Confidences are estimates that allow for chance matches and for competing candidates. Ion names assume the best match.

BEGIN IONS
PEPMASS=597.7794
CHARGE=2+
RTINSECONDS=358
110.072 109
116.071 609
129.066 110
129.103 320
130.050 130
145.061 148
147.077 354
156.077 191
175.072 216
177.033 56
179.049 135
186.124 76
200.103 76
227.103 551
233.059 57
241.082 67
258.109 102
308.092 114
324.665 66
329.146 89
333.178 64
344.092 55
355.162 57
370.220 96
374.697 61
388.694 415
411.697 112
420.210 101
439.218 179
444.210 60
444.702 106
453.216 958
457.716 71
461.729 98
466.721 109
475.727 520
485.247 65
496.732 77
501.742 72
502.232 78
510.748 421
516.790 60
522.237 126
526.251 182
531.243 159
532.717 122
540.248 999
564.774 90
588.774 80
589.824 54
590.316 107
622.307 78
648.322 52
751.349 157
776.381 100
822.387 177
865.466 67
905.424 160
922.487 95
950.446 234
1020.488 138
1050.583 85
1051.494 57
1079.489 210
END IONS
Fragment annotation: 110.072: imm(H), 116.071: y1, 147.077: a2, 175.072: b2, 200.103: int AQ, 227.103: y2-H2O, 258.109: int QE, 329.146: b4, 355.162: y3-H2O, 411.697: b8^2, 444.210: y4, 453.216: y8-H2O^2, 466.721: b9-H2O^2, 475.727: b9^2, 485.247: b5, 501.742: y9-H2O^2, 502.232: y9-NH3^2, 510.748: y9^2, 531.243: b10-H2O^2, 540.248: b10^2, 588.774: parent-H2O^2, 622.307: b6, 648.322: int PGRHEA, 751.349: b7, 822.387: b8, 905.424: y8-H2O, 950.446: b9, 1020.488: y9, 1051.494: a10, 1079.489: b10
Possible sequences:
  SSPGRHEAQEP | 0.99
PTMs: none; Chemical formula: C48H75N17O19; Monoisotopic mass: 1193.5425 Da; Mass error: +1.5 ppm; Explained intensity: 65%; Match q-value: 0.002; Precursor neutral mass: 1193.544 Da; Order taken from the database: P3-G4

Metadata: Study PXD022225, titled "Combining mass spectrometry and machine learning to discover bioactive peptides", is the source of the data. Sample: Mus musculus. The sample: material: liver; strain: C57BL/KS; genotype: Lepr db/+; health: lean control; time: age 15 weeks. The spectra come from peptides that were not subjected to protease digestion. Fragmentation technique: HCD.